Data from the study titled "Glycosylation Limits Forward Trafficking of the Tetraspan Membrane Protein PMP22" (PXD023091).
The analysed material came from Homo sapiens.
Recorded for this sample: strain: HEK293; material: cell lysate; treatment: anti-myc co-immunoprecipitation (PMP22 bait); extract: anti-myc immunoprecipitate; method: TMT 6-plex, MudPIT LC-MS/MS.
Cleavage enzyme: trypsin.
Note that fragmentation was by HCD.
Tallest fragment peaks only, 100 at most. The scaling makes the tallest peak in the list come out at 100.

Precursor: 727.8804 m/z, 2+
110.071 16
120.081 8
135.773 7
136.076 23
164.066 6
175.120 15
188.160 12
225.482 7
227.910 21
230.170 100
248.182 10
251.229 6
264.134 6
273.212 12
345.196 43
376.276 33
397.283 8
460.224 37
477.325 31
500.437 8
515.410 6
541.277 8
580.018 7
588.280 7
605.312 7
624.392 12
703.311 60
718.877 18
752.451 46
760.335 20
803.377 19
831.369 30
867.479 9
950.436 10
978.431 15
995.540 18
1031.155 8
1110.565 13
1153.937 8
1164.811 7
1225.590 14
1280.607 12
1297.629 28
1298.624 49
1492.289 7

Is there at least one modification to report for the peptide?
Yes. Reportable: a TMT 6/10/11-plex tag on the N-terminus and a TMT 6/10/11-plex tag on K9.

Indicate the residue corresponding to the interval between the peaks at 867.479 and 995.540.
The residue matching the gap of 128.061 is glutamine (Q), residue mass 128.059.

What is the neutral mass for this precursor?
First m/z − 1.00728, then × 2: 1453.746 Da.

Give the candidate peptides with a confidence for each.
[+229.1629]-DDQDGAFTK[+229.1629] (99%)

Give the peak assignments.
376.28,y1+
477.33,y2+
624.39,y3+
752.45,y5+
867.48,y6+
995.54,y7+
1110.57,y8+
345.20,b1+
460.22,b2+
588.28,b3+
703.31,b4+
760.34,b5+
831.37,b6+
978.43,b7+
803.38,a6+
718.88,parent-H2O++
120.08,imm. F
230.17,tag ion

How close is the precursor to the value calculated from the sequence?
Using the theoretical m/z of 727.8800, one obtains an error of +0.5 ppm.

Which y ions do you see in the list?
y1, y2, y3, y5, y6, y7 and y8.

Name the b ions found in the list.
b1, b2, b3, b4, b5, b6 and b7.

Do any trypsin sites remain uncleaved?
None present.